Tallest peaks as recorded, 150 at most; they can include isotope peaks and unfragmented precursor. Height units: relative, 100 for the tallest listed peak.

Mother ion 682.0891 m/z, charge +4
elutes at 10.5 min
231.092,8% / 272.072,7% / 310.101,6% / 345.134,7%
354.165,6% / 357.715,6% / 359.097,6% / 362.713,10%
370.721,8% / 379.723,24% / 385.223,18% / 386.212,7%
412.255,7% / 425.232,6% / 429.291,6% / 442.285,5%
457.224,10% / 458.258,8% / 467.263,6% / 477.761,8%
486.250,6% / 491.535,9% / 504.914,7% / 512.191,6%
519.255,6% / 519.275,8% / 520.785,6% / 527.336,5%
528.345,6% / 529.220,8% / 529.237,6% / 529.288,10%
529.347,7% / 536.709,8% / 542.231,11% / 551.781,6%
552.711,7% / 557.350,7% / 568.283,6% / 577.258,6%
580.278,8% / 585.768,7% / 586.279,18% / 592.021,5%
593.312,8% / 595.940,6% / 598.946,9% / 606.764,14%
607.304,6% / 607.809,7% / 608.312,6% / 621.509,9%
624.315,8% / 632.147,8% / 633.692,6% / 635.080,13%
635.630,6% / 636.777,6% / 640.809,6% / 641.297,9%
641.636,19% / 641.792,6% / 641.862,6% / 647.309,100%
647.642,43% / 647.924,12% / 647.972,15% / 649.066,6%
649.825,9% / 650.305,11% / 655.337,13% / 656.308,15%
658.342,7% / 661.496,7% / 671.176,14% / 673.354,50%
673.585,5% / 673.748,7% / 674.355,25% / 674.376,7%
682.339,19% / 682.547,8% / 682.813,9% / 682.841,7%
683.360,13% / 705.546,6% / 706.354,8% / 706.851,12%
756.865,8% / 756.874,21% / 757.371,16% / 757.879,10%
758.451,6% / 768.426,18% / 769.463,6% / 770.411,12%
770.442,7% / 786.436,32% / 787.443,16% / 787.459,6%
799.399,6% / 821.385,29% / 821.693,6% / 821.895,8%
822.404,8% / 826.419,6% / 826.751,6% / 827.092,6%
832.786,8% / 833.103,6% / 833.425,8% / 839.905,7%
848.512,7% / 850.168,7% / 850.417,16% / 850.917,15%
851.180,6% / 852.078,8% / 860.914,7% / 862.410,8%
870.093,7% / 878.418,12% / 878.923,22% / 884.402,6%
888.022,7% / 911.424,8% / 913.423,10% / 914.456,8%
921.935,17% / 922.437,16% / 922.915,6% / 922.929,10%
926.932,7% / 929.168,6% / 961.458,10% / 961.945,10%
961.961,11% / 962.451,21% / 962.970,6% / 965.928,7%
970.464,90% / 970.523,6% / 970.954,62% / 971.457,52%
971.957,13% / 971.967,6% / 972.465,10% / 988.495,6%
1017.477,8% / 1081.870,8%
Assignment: TEVKNTLPSNETIQQEKEHNERT [secure, 99%]
Elemental formula: C112H185N35O44 | Theoretical neutral mass: 2724.3315 Da | Mass error: -1.5 ppm | Matched intensity: 43% | Protein match: Thymosin beta (Tmsb15b1, A2AF33) | Location: 23-45 | Observed mass: 2724.327 Da | Stretches of unproven order: T1-V3, N5-T6, I13-Q14, Q15-E16, K17-E18, N20-T23
What each peak is: 457.224 is y7^2, 458.258 is b4, 504.914 is y12^3, 519.255 is y4, 577.258 is y9-NH3^2, 585.768 is y9^2, 607.304 is b11^2, 607.809 is b11^2 iso1, 608.312 is b11^2 iso2, 640.809 is y10-H2O^2, 641.297 is y10-NH3^2, 647.309 is y16^3, 647.642 is y16^3 iso1, 647.972 is y16^3 iso2, 655.337 is b6-H2O, 656.308 is y5, 673.354 is b6, 674.355 is b6 iso1, 706.354 is y11^2, 706.851 is y11^2 iso1, 756.874 is y12^2, 757.371 is y12^2 iso1, 757.879 is y12^2 iso2, 768.426 is b7-H2O, 786.436 is b7, 787.443 is b7 iso1, 799.399 is y20^3, 821.385 is y13^2, 833.425 is b15-H2O^2, 878.418 is y14^2, 878.923 is y14^2 iso1, 913.423 is y15-NH3^2, 921.935 is y15^2, 922.437 is y15^2 iso1, 961.458 is y16-H2O^2, 961.945 is y16-NH3^2, 961.961 is y16-H2O^2 iso1, 962.451 is y16-NH3^2 iso1, 970.464 is y16^2, 970.523 is b9

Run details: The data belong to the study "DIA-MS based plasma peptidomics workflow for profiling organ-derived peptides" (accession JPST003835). Organism(s): Mus musculus. Enzyme: none (no digestion step). Acquired on timsTOF HT.